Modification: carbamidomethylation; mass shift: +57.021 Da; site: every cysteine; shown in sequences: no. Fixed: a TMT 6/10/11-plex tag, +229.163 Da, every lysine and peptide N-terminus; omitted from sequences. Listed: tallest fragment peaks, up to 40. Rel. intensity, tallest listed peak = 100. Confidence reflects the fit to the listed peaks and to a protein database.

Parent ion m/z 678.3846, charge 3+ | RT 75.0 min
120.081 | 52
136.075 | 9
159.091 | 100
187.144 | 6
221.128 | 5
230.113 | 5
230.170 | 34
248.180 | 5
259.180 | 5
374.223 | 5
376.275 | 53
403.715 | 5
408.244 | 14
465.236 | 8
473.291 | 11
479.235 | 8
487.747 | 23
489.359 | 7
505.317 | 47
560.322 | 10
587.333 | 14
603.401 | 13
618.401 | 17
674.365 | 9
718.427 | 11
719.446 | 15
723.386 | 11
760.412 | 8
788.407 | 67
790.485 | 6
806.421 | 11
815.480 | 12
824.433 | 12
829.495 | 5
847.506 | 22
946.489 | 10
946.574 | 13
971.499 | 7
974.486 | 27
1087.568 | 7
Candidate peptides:
1) GSVNSNWIVGATLEK	99%
Mods: only the fixed ones | Theoretical neutral mass: 2032.1359 Da | Matched intensity: 67% | Cleavages seen: 13 of 14 | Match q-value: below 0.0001 | Protein match: Mitochondrial import receptor subunit TOM40 homolog (Tomm40, Q9QYA2) | Protein positions: 316-330 | Organism: Mus musculus | Neutral mass: 2032.132 Da | Order not fixed by the main ion series: G1-S2
Assigned peaks:
376.275  y1
505.317  y2
618.401  y3
719.446  y4
790.485  y5
847.506  y6
946.574  y7
374.223  b2
473.291  b3
587.333  b4
674.365  b5
788.407  b6
974.486  b7
1087.568  b8
829.495  y6-H2O
760.412  a6
946.489  a7
230.113  internal GAT
159.091  immonium W
230.170  intact tag

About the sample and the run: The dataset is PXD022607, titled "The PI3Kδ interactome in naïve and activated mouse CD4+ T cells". Derived from Mus musculus. Affinity purification of biotin-tagged PI3K p110δ from primary mouse CD4+ T cells, compared with control purifications from BirA-only mice, identifies the p110δ interactome. Purifications from unstimulated and TCR-stimulated cells were compared, and the interactome of naïve CD4+ T cells was compared with that of IL-2-expanded T cell blasts. Three independent experiments were TMT10plex-labelled and pooled. Digestion: trypsin. Which instrument and fragmentation? Q Exactive Plus and HCD.